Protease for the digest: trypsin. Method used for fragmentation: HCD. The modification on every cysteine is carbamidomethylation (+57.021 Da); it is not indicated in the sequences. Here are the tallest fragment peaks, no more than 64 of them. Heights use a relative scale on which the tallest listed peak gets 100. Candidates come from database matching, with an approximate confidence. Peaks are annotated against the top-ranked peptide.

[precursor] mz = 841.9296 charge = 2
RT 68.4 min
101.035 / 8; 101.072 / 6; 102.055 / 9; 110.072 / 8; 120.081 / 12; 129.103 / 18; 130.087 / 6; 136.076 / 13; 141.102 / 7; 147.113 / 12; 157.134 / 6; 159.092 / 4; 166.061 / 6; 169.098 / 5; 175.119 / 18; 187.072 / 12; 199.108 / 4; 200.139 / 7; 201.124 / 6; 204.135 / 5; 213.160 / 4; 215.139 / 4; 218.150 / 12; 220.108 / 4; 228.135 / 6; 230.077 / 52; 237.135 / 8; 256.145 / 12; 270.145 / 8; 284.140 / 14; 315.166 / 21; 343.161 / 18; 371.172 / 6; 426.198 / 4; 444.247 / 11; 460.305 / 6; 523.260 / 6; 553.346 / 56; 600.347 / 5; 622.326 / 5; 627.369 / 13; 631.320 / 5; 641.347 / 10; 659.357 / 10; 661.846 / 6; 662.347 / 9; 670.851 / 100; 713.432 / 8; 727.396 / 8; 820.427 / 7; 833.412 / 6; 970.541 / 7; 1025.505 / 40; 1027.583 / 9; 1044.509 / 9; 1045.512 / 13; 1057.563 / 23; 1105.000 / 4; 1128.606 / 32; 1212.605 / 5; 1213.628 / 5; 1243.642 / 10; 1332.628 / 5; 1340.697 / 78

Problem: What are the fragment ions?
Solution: b1+ = 101.035, imm Q = 101.072, imm E = 102.055, y1-H2O+ = 129.103, y1-NH3+ = 130.087, y1+ = 147.113, imm W = 159.092, y2-H2O+ = 200.139, y2-NH3+ = 201.124, y2+ = 218.150, b2+ = 230.077, internal PW-CO = 256.145, internal PW = 284.140, a3+ = 315.166, b3+ = 343.161, internal PWS = 371.172, y4+ = 444.247, y5+ = 600.347, y10++ = 622.326, y11-H2O++ = 661.846, y11-H2O++ iso1 = 662.347, y11++ = 670.851, y6+ = 713.432, y12++ = 727.396, precursor-NH3++ = 833.412, y8+ = 970.541, y9+ = 1057.563, y10+ = 1243.642, y11+ = 1340.697

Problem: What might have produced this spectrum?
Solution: [Carbamyl]-GEIPWSQELRPEAK - 0.99

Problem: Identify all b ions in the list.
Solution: b1, b2 and b3.

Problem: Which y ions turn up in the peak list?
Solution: y1, y2, y4, y5, y6, y8, y9, y10, y11 and y12.